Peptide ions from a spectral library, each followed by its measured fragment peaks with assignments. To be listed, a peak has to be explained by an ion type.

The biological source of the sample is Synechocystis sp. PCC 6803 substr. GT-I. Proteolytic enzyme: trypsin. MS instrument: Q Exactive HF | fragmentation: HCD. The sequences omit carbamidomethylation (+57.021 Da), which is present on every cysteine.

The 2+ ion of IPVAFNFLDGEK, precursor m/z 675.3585
102.06 1 E immonium
120.08 8 F immonium
129.10 6 y1-H2O
130.09 7 y1-NH3
143.12 2 int(VA-CO)
147.11 17 y1
169.13 74 int(PV-CO)
171.11 16 int(VA)
183.15 22 a2
197.13 51 int(PV)
211.14 34 b2
262.12 2 int(FN)
268.17 27 int(PVA)
292.20 2 b3-H2O
310.21 9 b3
333.16 2 int(AFN)
333.18 21 y3
353.25 3 a4
381.25 7 b4
415.23 5 int(PVAF)
448.20 12 y4
529.28 2 int(PVAFN)
561.29 8 y5
618.82 67 y11++
708.36 11 y6
822.40 17 y7
969.47 39 y8
1023.49 1 y9-NH3
1040.51 100 y9
1139.57 43 y10
1218.62 1 y11-H2O
1236.63 18 y11
Assignment confidence: 0.99

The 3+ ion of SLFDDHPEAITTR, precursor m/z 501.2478
110.07 16 H immonium
120.08 14 F immonium
173.13 100 a2
175.12 4 y1
201.12 13 b2
225.10 5 int(DH-CO)
253.09 6 int(DH)
368.12 4 int(DDH)
377.21 3 y3
378.13 1 int(FDD)
394.22 6 y7++
453.74 1 y8-H2O++
462.75 9 y8++
490.30 2 y4
515.19 11 int(FDDH)
520.26 9 y9++
561.34 7 y5
577.78 11 y10++
642.30 3 y11-H2O++
651.31 53 y11++
690.38 5 y6
707.86 1 y12++
787.43 62 y7
Assignment confidence: 0.99

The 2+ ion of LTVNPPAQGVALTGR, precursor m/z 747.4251
175.12 16 y1
187.14 7 a2
197.13 8 b2-H2O
215.14 14 b2
296.20 13 b3-H2O
311.17 7 int(VNP)
315.17 6 int(TVN)
394.21 5 int(PPAQ)
428.25 6 b4
485.28 9 y10++
517.31 5 y5
533.80 100 y11++
673.40 13 y7
801.46 6 y8
969.55 36 y10
1066.60 60 y11
1180.65 9 y12
Assignment confidence: 0.99

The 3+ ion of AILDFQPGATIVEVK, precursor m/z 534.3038
120.08 47 F immonium
129.07 6 int(GA)
129.10 6 y1-H2O
130.09 4 y1-NH3
147.11 10 y1
155.08 10 int(PG)
157.13 100 a2
185.13 44 b2
187.14 7 int(TI-CO)
201.12 6 int(LD-CO)
215.14 4 int(TI)
226.12 11 int(QP)
229.12 17 int(LD)
235.11 11 int(DF-CO)
246.18 19 y2
263.10 8 int(DF)
276.13 20 int(FQ)
298.21 6 b3
327.17 5 int(PGAT)
342.20 6 int(ILD)
357.21 7 y3-H2O
375.22 7 y3
376.19 9 int(LDF)
391.16 5 int(DFQ)
413.24 14 b4
440.25 7 int(PGATI)
443.25 3 int(TIVE)
448.27 5 y9-H2O++
457.27 30 y9++
474.29 26 y4
504.24 5 int(LDFQ)
512.30 4 y10-H2O++
532.31 4 a5
539.32 5 int(PGATIV)
560.31 8 b5
587.38 10 y5
688.36 5 b6
688.42 23 y6
759.46 11 y7
816.48 20 y8
895.53 14 y9-H2O
913.54 61 y9
1024.57 5 y10-NH3
Assignment confidence: 0.99